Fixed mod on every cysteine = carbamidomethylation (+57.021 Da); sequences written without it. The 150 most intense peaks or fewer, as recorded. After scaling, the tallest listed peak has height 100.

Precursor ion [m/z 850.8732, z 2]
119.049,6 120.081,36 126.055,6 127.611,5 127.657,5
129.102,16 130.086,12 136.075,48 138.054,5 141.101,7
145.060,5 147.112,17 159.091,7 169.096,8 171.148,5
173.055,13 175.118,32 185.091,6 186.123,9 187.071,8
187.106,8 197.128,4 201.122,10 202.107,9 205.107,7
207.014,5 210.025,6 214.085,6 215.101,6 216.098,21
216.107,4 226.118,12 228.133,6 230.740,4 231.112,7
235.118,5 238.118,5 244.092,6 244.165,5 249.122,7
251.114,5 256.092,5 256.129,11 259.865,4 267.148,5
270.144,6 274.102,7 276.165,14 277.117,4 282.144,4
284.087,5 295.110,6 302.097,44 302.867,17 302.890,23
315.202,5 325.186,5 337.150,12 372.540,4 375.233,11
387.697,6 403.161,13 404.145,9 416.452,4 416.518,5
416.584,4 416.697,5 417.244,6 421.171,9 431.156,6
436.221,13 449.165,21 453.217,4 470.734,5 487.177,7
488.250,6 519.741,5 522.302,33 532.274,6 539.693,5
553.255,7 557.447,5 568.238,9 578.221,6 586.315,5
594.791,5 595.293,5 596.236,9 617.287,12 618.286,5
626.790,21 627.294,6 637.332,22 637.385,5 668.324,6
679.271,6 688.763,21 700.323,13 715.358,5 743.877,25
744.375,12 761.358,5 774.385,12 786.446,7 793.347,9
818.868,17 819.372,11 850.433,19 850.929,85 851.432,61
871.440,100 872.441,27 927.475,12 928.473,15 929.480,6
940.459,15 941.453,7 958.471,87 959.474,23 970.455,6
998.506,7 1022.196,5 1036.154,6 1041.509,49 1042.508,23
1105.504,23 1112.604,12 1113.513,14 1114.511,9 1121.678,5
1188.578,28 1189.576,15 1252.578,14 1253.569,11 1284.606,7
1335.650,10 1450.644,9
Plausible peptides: {"N(deam)GEFFM(ox)SPHDFVTR": "firm"}
Mods: deamidation on N1 and oxidation on M6
Chemical formula: C76H105N19O24S
Precursor mass error: +1.1 ppm
Bond coverage: 13 of 13
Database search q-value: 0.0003
Protein match: Electrogenic aspartate/glutamate antiporter SLC25A13, mitochondrial (Slc25a13, Q9QXX4)
Location: 30-43
Species: Mus musculus
Neutral mass: 1699.732 Da
Residues the ladder does not order: none
Interpreted peaks:
175.118 y1 +R
276.165 y2 +T
375.233 y3 +V
522.302 y4 +F
637.332 y5 +D
774.385 y6 +H
871.440 y7 +P
436.221 y7++
958.471 y8 +S
1105.504 y9 +M(ox)
553.255 y9++
1252.578 y10 +F
626.790 y10++
700.323 y11++ +F
793.347 y13++ +GE
173.055 b2 +N(deam)G
302.097 b3 +E
449.165 b4 +F
596.236 b5 +F
940.459 y8-H2O
470.734 y8-H2O++
1041.509 y9-CH4SO
1188.578 y10-CH4SO
594.791 y10-CH4SO++
1335.650 y11-CH4SO
668.324 y11-CH4SO++
761.358 y13-CH4SO++
284.087 b3-H2O
431.156 b4-H2O
578.221 b5-H2O
679.271 b6-CH4SO
145.060 a2
274.102 a3
421.171 a4
568.238 a5
818.868 precursor-CH4SO++
185.091 int(SP)
187.071 int(GE)
201.122 int(VT)
235.118 int(PH)
249.122 int(EF-CO)
277.117 int(EF)
295.110 int(FM(ox))
120.081 imm F
595.293 y10-CH4SO++ isotope
627.294 y10++ isotope
819.372 precursor-CH4SO++ isotope
872.441 y7 isotope
959.474 y8 isotope
1042.508 y9-CH4SO isotope
1189.576 y10-CH4SO isotope

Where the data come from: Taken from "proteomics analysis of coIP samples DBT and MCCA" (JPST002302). Biological source: Mus musculus. The sample: genotype: wild type; treatment: anti-MCCA antibody pull-down. Protein cleavage by trypsin. Instrument and fragmentation method: Q Exactive, HCD.